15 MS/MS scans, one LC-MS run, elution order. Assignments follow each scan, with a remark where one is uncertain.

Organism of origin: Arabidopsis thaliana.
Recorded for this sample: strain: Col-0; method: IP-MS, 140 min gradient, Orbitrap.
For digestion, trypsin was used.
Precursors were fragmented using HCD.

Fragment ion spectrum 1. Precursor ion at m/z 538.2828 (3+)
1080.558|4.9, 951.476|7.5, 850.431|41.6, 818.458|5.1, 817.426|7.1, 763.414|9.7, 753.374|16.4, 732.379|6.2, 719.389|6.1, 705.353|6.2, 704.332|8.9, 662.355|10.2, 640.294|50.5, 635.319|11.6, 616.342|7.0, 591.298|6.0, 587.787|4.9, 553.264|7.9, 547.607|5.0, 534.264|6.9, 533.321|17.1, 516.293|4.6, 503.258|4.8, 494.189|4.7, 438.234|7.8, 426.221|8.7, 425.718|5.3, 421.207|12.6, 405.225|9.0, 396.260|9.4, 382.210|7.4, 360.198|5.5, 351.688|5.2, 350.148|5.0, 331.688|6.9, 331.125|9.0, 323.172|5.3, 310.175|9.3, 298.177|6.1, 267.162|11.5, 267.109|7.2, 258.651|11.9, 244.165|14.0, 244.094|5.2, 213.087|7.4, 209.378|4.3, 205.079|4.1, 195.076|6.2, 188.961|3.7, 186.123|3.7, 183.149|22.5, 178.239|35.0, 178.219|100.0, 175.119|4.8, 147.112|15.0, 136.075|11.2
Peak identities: 147.11 y1 | 310.18 y2 | 438.23 y3 | 553.26 y4 | 640.29 y5 | 753.37 y6 | 850.43 y7 | 425.72 y7(2+) | 951.48 y8 | 186.12 b2 | 396.26 b4 | 533.32 b5 | 267.16 b5(2+) | 662.36 b6 | 331.69 b6(2+) | 763.41 b7 | 382.21 b7(2+) | 421.21 y3-NH3 | 705.35 y12-H2O(2+) | 516.29 b5-NH3 | 258.65 b5-NH3(2+) | 323.17 b6-NH3(2+) | 244.09 int(DQ) | 267.11 int(HE) | 298.18 int(PIS) | 331.13 int(SDQ) | 405.23 int(GPLH) | 494.19 int(SDQY) | 136.08 imm Y
Top candidate: KGPLHETPISDQYK
Estimated probability: 99%

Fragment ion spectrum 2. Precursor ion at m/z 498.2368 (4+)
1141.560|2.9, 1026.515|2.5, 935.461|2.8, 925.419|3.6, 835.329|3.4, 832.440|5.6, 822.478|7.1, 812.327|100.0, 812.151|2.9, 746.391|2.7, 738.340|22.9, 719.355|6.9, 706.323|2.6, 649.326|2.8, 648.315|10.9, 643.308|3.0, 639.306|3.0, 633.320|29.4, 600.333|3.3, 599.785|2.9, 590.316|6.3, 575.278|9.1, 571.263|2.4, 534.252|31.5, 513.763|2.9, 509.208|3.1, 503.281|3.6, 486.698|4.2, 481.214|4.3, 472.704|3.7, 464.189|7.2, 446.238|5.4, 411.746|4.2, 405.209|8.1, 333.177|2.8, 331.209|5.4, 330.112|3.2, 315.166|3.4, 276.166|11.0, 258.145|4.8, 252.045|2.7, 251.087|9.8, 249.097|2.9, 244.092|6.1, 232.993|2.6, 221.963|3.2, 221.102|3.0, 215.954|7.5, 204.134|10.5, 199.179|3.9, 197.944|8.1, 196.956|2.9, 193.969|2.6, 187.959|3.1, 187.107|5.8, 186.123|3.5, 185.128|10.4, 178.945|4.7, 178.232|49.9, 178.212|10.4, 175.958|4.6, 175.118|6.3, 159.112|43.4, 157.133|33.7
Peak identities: 204.13 y2 | 333.18 y3 | 503.28 y5 | 590.32 y6 | 719.36 y7 | 832.44 y8 | 1026.52 y10 | 513.76 y10(2+) | 599.79 y12(2+) | 648.32 y13(2+) | 187.11 b2 | 186.12 y2-H2O | 315.17 y3-H2O | 639.31 y13-H2O(2+) | 159.11 a2
Top candidate: SVDQQHPGN(+0.98)GHLESGLEGK
Estimated probability: 98%

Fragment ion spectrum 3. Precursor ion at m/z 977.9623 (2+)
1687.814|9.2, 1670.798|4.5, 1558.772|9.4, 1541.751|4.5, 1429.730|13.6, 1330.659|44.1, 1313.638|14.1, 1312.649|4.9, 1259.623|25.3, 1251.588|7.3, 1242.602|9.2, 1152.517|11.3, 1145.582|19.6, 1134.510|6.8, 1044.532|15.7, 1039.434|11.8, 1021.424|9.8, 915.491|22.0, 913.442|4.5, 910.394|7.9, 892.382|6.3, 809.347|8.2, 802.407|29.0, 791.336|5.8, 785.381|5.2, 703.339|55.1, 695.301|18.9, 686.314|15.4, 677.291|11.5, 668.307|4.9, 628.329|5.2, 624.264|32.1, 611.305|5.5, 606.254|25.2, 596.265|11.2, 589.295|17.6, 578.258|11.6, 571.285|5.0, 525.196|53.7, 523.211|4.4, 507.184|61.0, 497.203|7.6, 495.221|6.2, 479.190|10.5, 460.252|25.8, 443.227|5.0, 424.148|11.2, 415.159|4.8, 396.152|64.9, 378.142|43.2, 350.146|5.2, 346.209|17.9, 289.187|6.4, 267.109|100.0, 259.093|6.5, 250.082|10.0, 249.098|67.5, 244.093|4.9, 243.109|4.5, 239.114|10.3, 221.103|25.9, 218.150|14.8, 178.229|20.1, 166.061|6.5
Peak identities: 218.15 y2 | 289.19 y3 | 346.21 y4 | 460.25 y5 | 589.30 y6 | 703.34 y7 | 802.41 y8 | 915.49 y9 | 1044.53 y10 | 1145.58 y11 | 1259.62 y12 | 1330.66 y13 | 1429.73 y14 | 1558.77 y15 | 1687.81 y16 | 267.11 b2 | 396.15 b3 | 525.20 b4 | 624.26 b5 | 695.30 b6 | 809.35 b7 | 910.39 b8 | 1039.43 b9 | 1152.52 b10 | 1251.59 b11 | 443.23 y5-NH3 | 571.29 y6-H2O | 686.31 y7-NH3 | 785.38 y8-NH3 | 1242.60 y12-NH3 | 1312.65 y13-H2O | 1313.64 y13-NH3 | 1541.75 y15-NH3 | 1670.80 y16-NH3 | 249.10 b2-H2O | 378.14 b3-H2O | 507.18 b4-H2O | 606.25 b5-H2O | 677.29 b6-H2O | 791.34 b7-H2O | 892.38 b8-H2O | 1021.42 b9-H2O | 1134.51 b10-H2O | 239.11 a2 | 497.20 a4 | 596.27 a5 | 243.11 int(NGA) | 244.09 int(NE) | 259.09 int(EE) | 415.16 int(NENG) | 495.22 int(HEEV)
Top candidate: EHEEVANTELVNENGAAK via the M+1 peak
Estimated probability: 99%

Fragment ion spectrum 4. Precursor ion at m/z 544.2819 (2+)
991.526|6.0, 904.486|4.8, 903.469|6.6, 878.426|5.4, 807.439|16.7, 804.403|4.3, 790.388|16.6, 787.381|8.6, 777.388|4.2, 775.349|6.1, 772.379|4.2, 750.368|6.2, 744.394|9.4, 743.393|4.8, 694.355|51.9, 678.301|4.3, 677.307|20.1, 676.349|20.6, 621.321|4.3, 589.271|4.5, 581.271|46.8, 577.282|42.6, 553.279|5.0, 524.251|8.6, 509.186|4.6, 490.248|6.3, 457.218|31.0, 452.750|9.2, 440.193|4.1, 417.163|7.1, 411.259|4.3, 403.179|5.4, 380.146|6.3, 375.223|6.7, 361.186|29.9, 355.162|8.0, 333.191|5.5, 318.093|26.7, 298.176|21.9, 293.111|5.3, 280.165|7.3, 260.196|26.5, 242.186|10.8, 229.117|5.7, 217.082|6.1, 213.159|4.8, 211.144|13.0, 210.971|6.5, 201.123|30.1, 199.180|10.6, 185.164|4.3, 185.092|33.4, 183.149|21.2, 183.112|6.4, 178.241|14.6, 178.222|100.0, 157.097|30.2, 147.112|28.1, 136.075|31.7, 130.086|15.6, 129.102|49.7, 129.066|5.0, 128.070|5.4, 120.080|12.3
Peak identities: 147.11 y1 | 677.31 y6 | 790.39 y7 | 903.47 y8 | 185.09 b2 | 298.18 b3 | 411.26 b4 | 129.10 y1-H2O | 130.09 y1-NH3 | 280.17 b3-H2O | 553.28 b5-H2O | 157.10 a2
Top candidate: PSLLC(+57.02)ANANK
Estimated probability: 75%
Also possible: another sequence or form (confidence 25%)

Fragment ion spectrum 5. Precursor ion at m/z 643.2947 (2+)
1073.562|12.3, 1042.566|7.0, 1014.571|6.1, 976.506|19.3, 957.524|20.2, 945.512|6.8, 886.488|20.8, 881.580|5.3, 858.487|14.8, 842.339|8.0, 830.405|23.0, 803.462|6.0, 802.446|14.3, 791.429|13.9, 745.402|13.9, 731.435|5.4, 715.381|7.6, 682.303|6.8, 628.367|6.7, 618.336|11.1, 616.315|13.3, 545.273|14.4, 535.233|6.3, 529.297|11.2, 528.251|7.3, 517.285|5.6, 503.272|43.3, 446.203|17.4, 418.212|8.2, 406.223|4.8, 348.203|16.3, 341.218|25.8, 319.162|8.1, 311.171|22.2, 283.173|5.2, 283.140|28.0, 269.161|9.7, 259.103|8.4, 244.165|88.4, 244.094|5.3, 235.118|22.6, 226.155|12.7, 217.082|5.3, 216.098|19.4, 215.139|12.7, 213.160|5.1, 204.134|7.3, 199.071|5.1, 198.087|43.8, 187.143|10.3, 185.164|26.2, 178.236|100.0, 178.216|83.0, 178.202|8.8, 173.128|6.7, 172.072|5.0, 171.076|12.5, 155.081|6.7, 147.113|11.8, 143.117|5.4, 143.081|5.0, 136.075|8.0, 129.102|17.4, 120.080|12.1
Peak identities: 147.11 y1 | 204.13 y2 | 319.16 y3 | 535.23 y5 | 682.30 y6 | 842.34 y7 | 215.14 b2 | 129.10 y1-H2O | 187.14 a2 | 120.08 imm F
Top candidate: ITDLC(+57.02)FSEDGK via the M+1 peak
Estimated probability: 90%

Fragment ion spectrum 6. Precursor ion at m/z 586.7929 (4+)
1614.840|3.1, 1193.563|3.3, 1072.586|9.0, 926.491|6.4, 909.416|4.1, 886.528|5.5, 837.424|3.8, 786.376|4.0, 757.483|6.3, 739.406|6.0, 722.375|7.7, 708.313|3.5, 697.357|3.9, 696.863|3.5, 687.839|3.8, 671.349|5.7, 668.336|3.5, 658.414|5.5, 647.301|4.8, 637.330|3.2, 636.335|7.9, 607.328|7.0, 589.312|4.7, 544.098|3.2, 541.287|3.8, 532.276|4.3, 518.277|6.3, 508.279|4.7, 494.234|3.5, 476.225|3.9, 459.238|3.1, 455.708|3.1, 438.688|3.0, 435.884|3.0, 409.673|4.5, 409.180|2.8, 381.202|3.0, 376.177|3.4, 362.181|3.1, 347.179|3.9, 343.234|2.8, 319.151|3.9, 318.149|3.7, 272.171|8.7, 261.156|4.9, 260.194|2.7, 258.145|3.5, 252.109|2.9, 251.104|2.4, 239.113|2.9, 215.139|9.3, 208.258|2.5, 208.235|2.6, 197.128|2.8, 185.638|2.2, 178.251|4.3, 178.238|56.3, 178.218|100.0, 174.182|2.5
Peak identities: 260.19 y2 | 508.28 y4 | 671.35 y5 | 786.38 y6 | 494.23 b4 | 607.33 b5 | 541.29 b9(2+) | 343.23 y3-H2O | 722.38 y6-CH4SO | 362.18 b3-H2O | 476.23 b4-H2O | 239.11 b4-NH3(2+) | 589.31 b5-H2O | 926.49 b8-H2O | 532.28 b9-H2O(2+) | 696.86 b12-H2O(2+) | 697.36 b12-NH3(2+) | 909.42 b15-H2O(2+) | 215.14 a2
Top candidate: ELHNLVTHHIESFDYM(+15.99)TLK via the M+1 peak
Estimated probability: 90%

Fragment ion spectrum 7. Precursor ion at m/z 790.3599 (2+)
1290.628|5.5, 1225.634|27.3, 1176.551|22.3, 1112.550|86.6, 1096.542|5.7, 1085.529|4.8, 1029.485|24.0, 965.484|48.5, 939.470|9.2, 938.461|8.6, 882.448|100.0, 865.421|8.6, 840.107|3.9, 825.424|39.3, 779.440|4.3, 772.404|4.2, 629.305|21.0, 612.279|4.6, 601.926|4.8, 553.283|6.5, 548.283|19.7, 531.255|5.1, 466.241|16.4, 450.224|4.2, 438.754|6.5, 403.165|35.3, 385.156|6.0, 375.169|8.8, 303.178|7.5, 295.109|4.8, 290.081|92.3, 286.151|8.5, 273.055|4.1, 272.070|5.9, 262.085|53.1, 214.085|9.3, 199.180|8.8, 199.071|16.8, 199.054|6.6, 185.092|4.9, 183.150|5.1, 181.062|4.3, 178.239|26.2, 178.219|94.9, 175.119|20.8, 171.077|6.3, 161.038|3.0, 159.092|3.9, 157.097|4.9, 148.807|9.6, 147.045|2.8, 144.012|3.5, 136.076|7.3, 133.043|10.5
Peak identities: 175.12 y1 | 303.18 y2 | 466.24 y3 | 629.31 y4 | 825.42 y6 | 882.45 y7 | 1029.49 y8 | 1176.55 y9 | 290.08 b2 | 403.17 b3 | 286.15 y2-NH3 | 612.28 y4-NH3 | 865.42 y7-NH3 | 965.48 y8-CH4SO | 1112.55 y9-CH4SO | 1225.63 y10-CH4SO | 272.07 b2-H2O | 385.16 b3-H2O | 133.04 a1 | 262.09 a2 | 375.17 a3 | 295.11 int(FM(+15.99)) | 136.08 imm Y
Top candidate: C(+57.02)EIFM(+15.99)GPVYYQR via the M+1 peak
Estimated probability: 99%

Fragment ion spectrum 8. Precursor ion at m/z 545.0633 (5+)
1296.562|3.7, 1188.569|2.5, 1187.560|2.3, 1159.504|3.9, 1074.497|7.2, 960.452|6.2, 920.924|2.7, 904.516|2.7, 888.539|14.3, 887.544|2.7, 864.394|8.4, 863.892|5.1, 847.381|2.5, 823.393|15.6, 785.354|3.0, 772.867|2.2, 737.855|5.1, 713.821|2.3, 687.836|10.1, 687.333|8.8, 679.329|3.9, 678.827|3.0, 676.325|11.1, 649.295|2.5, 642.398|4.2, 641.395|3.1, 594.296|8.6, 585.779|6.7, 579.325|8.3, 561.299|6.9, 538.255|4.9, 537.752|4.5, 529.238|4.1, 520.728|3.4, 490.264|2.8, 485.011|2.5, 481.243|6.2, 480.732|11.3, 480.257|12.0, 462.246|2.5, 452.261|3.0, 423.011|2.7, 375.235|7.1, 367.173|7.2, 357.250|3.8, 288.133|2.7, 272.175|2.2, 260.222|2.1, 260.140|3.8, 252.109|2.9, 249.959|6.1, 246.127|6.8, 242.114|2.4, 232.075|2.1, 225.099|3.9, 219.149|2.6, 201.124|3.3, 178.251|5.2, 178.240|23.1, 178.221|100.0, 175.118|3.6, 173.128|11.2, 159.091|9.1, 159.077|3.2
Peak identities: 785.35 y7 | 1159.50 y10 | 1296.56 y11 | 863.89 y15(2+) | 225.10 b2 | 367.17 b4 | 480.26 b5 | 579.33 b6 | 462.25 b5-H2O | 452.26 a5 | 159.09 imm W | 864.39 y15(2+) iso1
Top candidate: HSAALVAAC(+57.02)ISTIEHSTWNESNHGK via the M+1 peak
Estimated probability: 90%

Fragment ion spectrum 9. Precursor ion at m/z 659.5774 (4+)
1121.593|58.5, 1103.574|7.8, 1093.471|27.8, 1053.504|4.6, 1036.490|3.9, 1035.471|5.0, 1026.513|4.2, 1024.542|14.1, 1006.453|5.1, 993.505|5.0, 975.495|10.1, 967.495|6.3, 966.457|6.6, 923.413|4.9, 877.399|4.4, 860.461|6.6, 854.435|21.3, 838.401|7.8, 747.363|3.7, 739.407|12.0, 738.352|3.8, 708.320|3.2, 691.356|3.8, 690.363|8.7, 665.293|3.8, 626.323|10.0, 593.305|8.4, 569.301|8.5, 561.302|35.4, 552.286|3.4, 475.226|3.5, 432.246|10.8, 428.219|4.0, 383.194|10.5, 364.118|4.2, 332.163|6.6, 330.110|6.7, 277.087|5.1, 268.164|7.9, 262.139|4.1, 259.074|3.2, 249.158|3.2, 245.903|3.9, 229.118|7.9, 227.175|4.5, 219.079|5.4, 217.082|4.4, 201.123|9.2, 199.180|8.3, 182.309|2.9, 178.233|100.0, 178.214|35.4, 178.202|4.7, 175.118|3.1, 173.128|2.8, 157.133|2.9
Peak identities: 262.14 y2 | 432.25 y4 | 569.30 y5 | 626.32 y6 | 739.41 y7 | 854.44 y8 | 1024.54 y10 | 1121.59 y11 | 561.30 y11(2+) | 229.12 b2 | 838.40 b8 | 966.46 b9 | 1053.50 b10 | 665.29 b12(2+) | 552.29 y5-NH3 | 1103.57 y11-H2O | 475.23 b9-NH3(2+) | 1035.47 b10-H2O | 201.12 a2 | 217.08 int(SE) | 219.08 int(M(+15.99)A) | 259.07 int(EM(+15.99)-H2O) | 268.16 int(LPG) | 277.09 int(EM(+15.99)) | 332.16 int(M(+15.99)AL) | 364.12 int(SEM(+15.99)) | 383.19 int(PGID)
Top candidate: IDLSHTGNQSEM(+15.99)ALPGIDLGHGLDK via the M+1 peak
Estimated probability: 99%

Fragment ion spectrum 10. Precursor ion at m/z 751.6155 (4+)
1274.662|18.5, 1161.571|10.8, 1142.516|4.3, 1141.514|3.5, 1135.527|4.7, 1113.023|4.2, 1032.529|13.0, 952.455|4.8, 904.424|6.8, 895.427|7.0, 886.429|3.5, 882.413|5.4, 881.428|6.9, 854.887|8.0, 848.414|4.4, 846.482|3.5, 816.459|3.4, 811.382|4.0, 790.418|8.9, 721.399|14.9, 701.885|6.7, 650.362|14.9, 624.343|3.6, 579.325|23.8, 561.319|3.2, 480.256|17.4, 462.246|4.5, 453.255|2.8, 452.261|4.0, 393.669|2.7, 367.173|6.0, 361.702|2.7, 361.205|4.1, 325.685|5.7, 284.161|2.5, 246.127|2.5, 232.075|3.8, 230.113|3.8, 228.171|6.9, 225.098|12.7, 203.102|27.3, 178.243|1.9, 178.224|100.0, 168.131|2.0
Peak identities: 203.10 y2 | 624.34 y6 | 854.89 y15(2+) | 225.10 b2 | 367.17 b4 | 480.26 b5 | 579.33 b6 | 650.36 b7 | 325.69 b7(2+) | 721.40 b8 | 361.21 b8(2+) | 881.43 b9 | 284.16 y3-H2O | 462.25 b5-H2O | 561.32 b6-H2O | 452.26 a5 | 230.11 int(SAA)
Top candidate: HSAALVAAC(+57.02)ISTIEHSTWNESNHGKVPS
Estimated probability: 90%

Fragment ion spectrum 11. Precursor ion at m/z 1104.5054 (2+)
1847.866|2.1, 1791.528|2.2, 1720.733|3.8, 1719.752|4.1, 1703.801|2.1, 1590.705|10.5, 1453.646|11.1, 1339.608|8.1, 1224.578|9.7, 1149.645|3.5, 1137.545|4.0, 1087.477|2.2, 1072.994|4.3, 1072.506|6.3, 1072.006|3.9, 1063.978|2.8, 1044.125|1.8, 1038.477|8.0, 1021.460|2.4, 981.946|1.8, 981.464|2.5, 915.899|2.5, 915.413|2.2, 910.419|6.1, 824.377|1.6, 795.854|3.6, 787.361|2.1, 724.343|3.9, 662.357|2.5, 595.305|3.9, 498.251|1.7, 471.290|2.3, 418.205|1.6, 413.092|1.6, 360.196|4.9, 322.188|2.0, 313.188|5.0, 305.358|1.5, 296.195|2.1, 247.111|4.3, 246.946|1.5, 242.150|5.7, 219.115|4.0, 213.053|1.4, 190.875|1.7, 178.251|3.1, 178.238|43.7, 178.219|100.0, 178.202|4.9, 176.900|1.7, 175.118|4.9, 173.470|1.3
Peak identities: 175.12 y1 | 322.19 y2 | 595.31 y4 | 724.34 y5 | 910.42 y6 | 1038.48 y7 | 1137.55 y8 | 1224.58 y9 | 1339.61 y10 | 1453.65 y11 | 1590.71 y12 | 795.85 y12(2+) | 1719.75 y13 | 247.11 b2 | 360.20 b3 | 1021.46 y7-NH3 | 915.41 y14-H2O(2+) | 915.90 y14-NH3(2+) | 296.20 b3-CH4SO | 219.12 a2 | 1072.01 precursor-CH4SO(2+) | 1072.51 precursor-CH4SO(2+) iso1
Top candidate: M(+15.99)VLQEHNDSVQWEC(+57.02)LFR via the M+1 peak
Estimated probability: 99%

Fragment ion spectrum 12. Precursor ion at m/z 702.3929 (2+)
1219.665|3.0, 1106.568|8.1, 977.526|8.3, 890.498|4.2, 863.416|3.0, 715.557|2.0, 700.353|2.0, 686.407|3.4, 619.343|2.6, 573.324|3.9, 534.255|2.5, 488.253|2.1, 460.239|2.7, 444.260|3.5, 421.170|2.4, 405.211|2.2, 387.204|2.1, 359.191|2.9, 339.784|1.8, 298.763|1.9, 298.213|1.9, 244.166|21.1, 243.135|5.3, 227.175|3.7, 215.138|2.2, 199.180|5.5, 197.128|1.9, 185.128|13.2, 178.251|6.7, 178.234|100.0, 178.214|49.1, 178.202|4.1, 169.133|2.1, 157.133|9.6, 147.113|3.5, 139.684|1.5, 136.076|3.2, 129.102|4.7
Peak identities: 147.11 y1 | 244.17 y2 | 359.19 y3 | 460.24 y4 | 573.32 y5 | 686.41 y6 | 890.50 y8 | 977.53 y9 | 1106.57 y10 | 1219.67 y11 | 185.13 b2 | 298.21 b3 | 129.10 y1-H2O | 157.13 a2 | 405.21 int(SGFI) | 421.17 int(ESGF)
Top candidate: ALIESGFILTDPK
Estimated probability: 50%
Also possible: ALIESGFLLTDPK (confidence 50%)

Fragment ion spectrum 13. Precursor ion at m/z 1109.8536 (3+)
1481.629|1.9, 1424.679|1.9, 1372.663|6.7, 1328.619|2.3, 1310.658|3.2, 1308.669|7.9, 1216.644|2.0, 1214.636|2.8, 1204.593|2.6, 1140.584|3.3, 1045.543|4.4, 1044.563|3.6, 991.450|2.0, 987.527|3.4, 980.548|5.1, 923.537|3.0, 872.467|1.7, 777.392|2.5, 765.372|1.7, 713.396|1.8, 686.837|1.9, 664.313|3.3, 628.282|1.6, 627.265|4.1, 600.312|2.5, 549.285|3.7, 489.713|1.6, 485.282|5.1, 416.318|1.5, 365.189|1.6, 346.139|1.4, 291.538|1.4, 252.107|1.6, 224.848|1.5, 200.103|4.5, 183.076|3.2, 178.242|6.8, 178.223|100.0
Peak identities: 549.29 y5 | 664.31 y6 | 777.39 y7 | 987.53 y9 | 1044.56 y10 | 1204.59 y11 | 1372.66 y13 | 686.84 y13(2+) | 200.10 b2 | 1424.68 b13 | 485.28 y5-CH4SO | 600.31 y6-CH4SO | 713.40 y7-CH4SO | 872.47 y8-H2O | 980.55 y10-CH4SO | 1140.58 y11-CH4SO | 1308.67 y13-CH4SO | 991.45 y19-NH3(2+) | 183.08 b2-NH3
Top candidate: AQSDYADIVIHNPGVEEDPAC(+57.02)GPLIDGVAM(+15.99)R via the M+2 peak
Estimated probability: 75%
Also possible: AQSDYADIVIHN(+0.98)PGVEEDPAC(+57.02)GPLIDGVAM(+15.99)R via the M+1 peak (confidence 10%)

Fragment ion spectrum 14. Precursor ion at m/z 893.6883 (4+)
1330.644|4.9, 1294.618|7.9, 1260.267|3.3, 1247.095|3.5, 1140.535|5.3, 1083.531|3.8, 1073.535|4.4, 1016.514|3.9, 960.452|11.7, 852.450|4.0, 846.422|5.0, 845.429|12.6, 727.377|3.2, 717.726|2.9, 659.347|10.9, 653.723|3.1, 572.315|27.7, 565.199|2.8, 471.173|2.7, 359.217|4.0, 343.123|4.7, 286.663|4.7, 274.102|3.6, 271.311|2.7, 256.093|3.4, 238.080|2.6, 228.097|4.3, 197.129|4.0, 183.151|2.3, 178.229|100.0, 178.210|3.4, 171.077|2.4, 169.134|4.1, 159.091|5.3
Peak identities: 572.32 y6 | 286.66 y6(2+) | 659.35 y7 | 845.43 y8 | 960.45 y9 | 1073.54 y10 | 1294.62 y24(2+) | 274.10 b3 | 256.09 b3-H2O | 343.12 b4-H2O | 159.09 imm W
Top candidate: DGTSPVLNQAPLVNFSGHKDEGYAIDWSPATAGR via the M+1 peak
Estimated probability: 60%
Also possible: another sequence or form (confidence 40%)

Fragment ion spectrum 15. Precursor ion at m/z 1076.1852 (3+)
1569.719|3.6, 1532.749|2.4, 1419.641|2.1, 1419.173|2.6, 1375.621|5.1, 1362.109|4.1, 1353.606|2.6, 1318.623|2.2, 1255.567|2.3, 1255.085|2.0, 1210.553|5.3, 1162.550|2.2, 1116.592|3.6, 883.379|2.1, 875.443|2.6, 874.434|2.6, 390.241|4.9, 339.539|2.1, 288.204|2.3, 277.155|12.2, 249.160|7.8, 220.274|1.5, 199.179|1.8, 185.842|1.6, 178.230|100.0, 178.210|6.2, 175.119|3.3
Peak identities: 175.12 y1 | 874.43 y8 | 1318.62 y12 | 1375.62 y13 | 1569.72 y15 | 1210.55 y23(2+) | 1362.11 y26(2+) | 277.16 b2 | 390.24 b3 | 1353.61 y26-NH3(2+) | 249.16 a2 | 875.44 y8 iso1
Top candidate: IYLLSESPSGYGLFEGHGSDEIGQNTEAVR via the M+1 peak
Estimated probability: 90%